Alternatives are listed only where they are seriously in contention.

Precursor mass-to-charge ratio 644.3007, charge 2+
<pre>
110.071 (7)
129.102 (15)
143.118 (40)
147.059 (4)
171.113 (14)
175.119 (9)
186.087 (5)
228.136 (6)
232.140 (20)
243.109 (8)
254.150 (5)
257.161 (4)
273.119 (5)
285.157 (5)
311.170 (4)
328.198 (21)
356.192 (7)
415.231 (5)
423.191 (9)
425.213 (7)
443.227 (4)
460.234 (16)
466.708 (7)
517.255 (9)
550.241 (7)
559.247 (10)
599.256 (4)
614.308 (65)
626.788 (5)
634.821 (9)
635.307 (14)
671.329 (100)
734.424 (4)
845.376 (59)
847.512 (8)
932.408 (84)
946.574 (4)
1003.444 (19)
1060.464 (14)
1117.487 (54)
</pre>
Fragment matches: 143.118 (a2) | 171.113 (b2) | 175.119 (y1) | 186.087 (int(GGA)) | 228.136 (b3) | 232.140 (y2) | 257.161 (a4) | 273.119 (int(GGAS)) | 285.157 (b4) | 328.198 (a5) | 356.192 (b5) | 415.231 (a6) | 423.191 (y8 2+) | 425.213 (b6-H2O) | 443.227 (b6) | 460.234 (y4) | 466.708 (y9 2+) | 517.255 (y5) | 550.241 (y12-H2O 2+) | 559.247 (y12 2+) | 599.256 (b7-H2O) | 614.308 (y6) | 671.329 (y7) | 845.376 (y8) | 932.408 (y9) | 1003.444 (y10) | 1060.464 (y11) | 1117.487 (y12)
Putative peptide: GLGGASC[Propionamide]GPGPMGR
Estimated confidence: 90%
Alternatives: none
Modifications: propionamide on C7 | Formula: C51H86N18O17S2 | Monoisotopic mass: 1286.5860 Da | Error: +0.7 ppm | Share of listed intensity explained: 88% | Cleavages seen: 11 of 13 | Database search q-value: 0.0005 | Protein: beta-galactosidase (Amuc_0824, B2UQC2) | Location: 1069-1082 | Protein's organism: Akkermansia muciniphila | Residues whose order the peaks leave open: G1-L2, P11-M12

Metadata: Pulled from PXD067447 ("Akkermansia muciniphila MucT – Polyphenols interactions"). Organism(s): Akkermansia muciniphila ATCC BAA-835. Recorded for this sample: strain: MucT (ATCC BAA-835); material: cells; medium: basal medium; treatment: vehicle control; time: 21 h. Digested with trypsin. Fragmentation: HCD; instrument: Orbitrap Exploris 480.